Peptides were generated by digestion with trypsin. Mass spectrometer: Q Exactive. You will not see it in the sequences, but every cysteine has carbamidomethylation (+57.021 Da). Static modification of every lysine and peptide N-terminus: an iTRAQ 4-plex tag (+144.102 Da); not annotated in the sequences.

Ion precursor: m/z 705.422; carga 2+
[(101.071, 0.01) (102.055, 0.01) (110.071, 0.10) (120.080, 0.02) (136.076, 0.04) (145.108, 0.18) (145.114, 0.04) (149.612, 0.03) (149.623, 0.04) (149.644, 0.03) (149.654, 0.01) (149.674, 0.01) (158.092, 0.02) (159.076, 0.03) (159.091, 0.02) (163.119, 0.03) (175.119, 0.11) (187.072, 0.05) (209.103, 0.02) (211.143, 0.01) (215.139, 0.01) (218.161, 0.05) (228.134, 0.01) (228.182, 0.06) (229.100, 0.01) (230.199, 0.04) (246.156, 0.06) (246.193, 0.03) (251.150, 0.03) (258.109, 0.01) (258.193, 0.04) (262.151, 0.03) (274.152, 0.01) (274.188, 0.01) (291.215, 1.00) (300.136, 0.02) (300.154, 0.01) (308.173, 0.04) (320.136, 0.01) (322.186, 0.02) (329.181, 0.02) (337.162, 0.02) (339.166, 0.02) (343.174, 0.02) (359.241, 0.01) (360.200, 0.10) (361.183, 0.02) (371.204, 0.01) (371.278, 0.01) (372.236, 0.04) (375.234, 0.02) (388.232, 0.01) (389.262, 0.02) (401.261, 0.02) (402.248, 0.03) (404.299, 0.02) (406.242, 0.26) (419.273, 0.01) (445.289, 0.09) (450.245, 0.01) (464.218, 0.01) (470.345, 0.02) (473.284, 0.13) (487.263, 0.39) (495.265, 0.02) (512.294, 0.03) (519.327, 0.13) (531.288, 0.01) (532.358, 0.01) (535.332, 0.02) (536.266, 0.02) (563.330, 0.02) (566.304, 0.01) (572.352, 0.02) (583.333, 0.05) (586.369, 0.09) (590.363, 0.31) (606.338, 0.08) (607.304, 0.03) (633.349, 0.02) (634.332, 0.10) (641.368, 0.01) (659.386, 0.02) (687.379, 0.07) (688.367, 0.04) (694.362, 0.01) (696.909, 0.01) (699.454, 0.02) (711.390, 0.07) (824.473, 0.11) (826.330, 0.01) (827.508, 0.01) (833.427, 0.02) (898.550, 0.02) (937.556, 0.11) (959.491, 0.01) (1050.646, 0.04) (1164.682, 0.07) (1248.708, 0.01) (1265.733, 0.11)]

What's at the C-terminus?
R, arginine.

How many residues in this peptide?
11 residues long.

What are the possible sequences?
TNLLLQAHLSR
Confidence: confident

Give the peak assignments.
y1 at 175.119 | y2 at 262.151 | y3 at 375.234 | y4 at 512.294 | y5 at 583.333 | y6 at 711.390 | y7 at 824.473 | y8 at 937.556 | y9 at 1050.646 | y10 at 1164.682 | b1 at 246.156 | b2 at 360.200 | b3 at 473.284 | b4 at 586.369 | b5 at 699.454 | b6 at 827.508 | b7 at 898.550 | y1-NH3 at 158.092 | y4-NH3 at 495.265 | y5-NH3 at 566.304 | y6-NH3 at 694.362 | b2-NH3 at 343.174 | a1 at 218.161 | a3 at 445.289 | p-NH3²⁺ at 696.909 | internal AHL at 322.186 | internal QAH at 337.162 | internal LQAH at 450.245 | Q immonium at 101.071 | H immonium at 110.071 | whole tag at 145.108

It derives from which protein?
U5 small nuclear ribonucleoprotein 200 kDa helicase (Snrnp200, Q6P4T2), residues 1891 to 1901.

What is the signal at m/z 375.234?
The annotation at m/z 375.234 is y3, which stands for the last 3 residues (LSR), charge 1+.